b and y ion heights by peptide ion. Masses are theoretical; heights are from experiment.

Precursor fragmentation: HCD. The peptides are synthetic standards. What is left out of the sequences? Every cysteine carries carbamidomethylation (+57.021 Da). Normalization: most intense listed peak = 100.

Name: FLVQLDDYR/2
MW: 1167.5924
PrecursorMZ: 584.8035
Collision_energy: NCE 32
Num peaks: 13
175.119 8 y1+
261.160 100 b2+
338.182 89 y2+
360.228 8 b3+
405.193 3 y6++
453.209 19 y3+
454.727 3 y7++
488.287 3 b4+
568.236 25 y4+
681.320 58 y5+
809.379 66 y6+
908.447 86 y7+
1021.531 7 y8+

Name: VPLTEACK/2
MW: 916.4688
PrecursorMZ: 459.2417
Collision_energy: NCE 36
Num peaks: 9
147.113 12 y1+
197.128 14 b2+
307.143 42 y2+
378.181 39 y3+
409.707 28 y7++
507.223 19 y4+
608.271 100 y5+
721.355 60 y6+
818.408 21 y7+

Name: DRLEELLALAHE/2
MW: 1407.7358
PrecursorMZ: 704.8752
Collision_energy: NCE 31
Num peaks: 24
272.135 2 b2+
285.119 100 y2+
356.156 33 y3+
435.240 8 b7++
469.241 11 y4+
470.759 16 b8++
514.262 4 b4+
527.301 8 b9++
540.278 11 y5+
562.819 3 b10++
569.311 3 y10++
631.349 29 b11++
643.305 6 b5+
647.362 26 y11++
653.362 3 y6+
756.389 8 b6+
766.446 4 y7+
869.473 15 b7+
895.488 3 y8+
940.510 36 b8+
1024.531 2 y9+
1053.594 38 b9+
1124.631 98 b10+
1137.615 3 y10+